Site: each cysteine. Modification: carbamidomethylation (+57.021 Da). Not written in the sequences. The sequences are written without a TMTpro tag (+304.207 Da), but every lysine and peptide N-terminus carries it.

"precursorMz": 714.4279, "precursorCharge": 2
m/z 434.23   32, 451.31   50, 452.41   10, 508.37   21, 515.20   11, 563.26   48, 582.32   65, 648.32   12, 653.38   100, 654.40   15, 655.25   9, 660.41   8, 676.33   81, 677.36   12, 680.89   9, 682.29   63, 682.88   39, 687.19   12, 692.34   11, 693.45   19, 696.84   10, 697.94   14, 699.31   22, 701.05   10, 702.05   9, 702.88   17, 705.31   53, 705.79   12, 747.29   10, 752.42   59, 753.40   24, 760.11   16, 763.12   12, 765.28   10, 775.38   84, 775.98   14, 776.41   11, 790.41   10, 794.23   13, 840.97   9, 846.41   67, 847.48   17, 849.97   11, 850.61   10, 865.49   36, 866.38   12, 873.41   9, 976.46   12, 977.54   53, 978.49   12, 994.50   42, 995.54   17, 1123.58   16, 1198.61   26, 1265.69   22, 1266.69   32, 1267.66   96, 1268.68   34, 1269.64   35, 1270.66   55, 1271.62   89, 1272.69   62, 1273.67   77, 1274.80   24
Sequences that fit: {"EELVAMK": "confident"}
Mods: only the fixed ones; Chemical formula: C51[13C]14H112N10[15N]4O18S; Theoretical neutral mass: 1426.8351 Da; Residues whose order the peaks leave open: none
Peak labels: b1 = 434.23; y1 = 451.31; y1 isotope = 452.41; b2 = 563.26; y2 = 582.32; a3 = 648.32; y3 = 653.38; y3 isotope = 654.40; b3 = 676.33; b3 isotope = 677.36; p-H2O 2+ = 705.31; y4 = 752.42; y4 isotope = 753.40; b4 = 775.38; b5 = 846.41; b5 isotope = 847.48; y5 = 865.49; y5 isotope = 866.38; b6 = 977.54; b6 isotope = 978.49; y6 = 994.50; y6 isotope = 995.54

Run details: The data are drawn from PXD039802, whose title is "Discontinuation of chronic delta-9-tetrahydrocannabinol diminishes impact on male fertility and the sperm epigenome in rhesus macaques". Biological source: Macaca mulatta. Sample conditions: run type: fraction series; material: seminal fluid; mixed conditions: pre-THC, moderate THC, heavy THC and post-discontinuation samples plus pooled reference. Digestion protease: trypsin. The spectra were recorded on Orbitrap Fusion. MS2 resolution: low (0.5 m/z tolerance).